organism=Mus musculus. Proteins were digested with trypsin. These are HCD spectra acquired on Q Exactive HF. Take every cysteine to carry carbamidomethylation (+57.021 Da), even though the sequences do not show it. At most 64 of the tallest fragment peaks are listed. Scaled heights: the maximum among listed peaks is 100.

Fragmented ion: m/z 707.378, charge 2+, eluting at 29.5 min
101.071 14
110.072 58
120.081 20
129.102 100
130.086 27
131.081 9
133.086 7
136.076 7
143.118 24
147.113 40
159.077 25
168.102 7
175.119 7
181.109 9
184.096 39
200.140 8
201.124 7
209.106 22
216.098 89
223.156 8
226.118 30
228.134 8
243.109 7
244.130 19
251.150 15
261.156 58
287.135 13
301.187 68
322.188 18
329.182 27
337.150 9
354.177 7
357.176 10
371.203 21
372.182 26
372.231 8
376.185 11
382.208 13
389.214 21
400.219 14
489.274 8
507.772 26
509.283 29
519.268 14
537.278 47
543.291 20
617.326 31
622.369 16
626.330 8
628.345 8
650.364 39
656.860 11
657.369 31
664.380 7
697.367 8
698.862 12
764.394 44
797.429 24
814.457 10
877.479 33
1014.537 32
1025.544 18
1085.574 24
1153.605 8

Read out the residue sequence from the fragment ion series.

The precursor ion at m/z 707.378 carries charge 2+, so its neutral mass is 1412.741 Da.

From the C-terminus, the y series, with water plus one proton (19.018) as its origin:
y1 147.113: +128.095 = K
y2 261.156: +114.043 = N
y3 389.214: +128.058 = Q
y ion 617.326: +228.112 = possibly D + L/I, or E + V, or M + P (order not shown)
y ion 764.394: +147.068 = F
y ion 877.479: +113.085 = L/I
y ion 1014.537: +137.058 = H
y ion 1085.574: +71.037 = A
Interval from the last y ion to the full peptide (MH+): 328.17 = an unresolved gap

The b-ion series, read from the N-terminus, with a start of 1.007 (one proton):
b2 159.077: +158.070 = possibly A + S, or G + T (order not shown)
b3 216.098: +57.021 = G
b4 329.182: +113.084 = L/I
b5 400.219: +71.037 = A
b6 537.278: +137.059 = H
b7 650.364: +113.086 = L/I
b8 797.429: +147.065 = F
b ion 1025.544: +228.115 = possibly D + L/I, or E + V (order not shown)
b ion 1153.605: +128.061 = Q
What is left from the last b ion to MH+ less water: 242.13 = possibly E + L/I, or K + N (order not shown)

These steps get as far as {158.070}GLAHLF{228.115}QNK, leaving the gaps open. Read L as L or I.

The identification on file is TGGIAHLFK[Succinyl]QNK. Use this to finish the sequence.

158.070: TG, 158.069 by calculation
228.115: K[Succinyl], 228.111 by calculation
The whole peptide comes to 1412.741 Da, against 1412.741 measured.

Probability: 90%
What each peak is: 147.113 = y1; 261.156 = y2; 389.214 = y3; 617.326 = y4; 764.394 = y5; 877.479 = y6; 1014.537 = y7; 507.772 = y7²⁺; 1085.574 = y8; 543.291 = y8²⁺; 628.345 = y10²⁺; 656.860 = y11²⁺; 159.077 = b2; 216.098 = b3; 329.182 = b4; 400.219 = b5; 537.278 = b6; 650.364 = b7; 797.429 = b8; 1025.544 = b9; 1153.605 = b10; 129.102 = y1-H2O; 130.086 = y1-NH3; 244.130 = y2-NH3; 371.203 = y3-H2O; 382.208 = b5-H2O; 519.268 = b6-H2O; 131.081 = a2; 301.187 = a4; 509.283 = a6; 622.369 = a7; 698.862 = precursor-NH3²⁺; 223.156 = internal-HL-CO; 228.134 = internal-GGI; 243.109 = internal-QN; 251.150 = internal-HL; 322.188 = internal-IAH; 357.176 = internal-K[Succinyl]Q; 376.185 = internal-FK[Succinyl]; 489.274 = internal-LFK[Succinyl]; 626.330 = internal-HLFK[Succinyl]; 101.071 = imm(Q); 110.072 = imm(H); 120.081 = imm(F)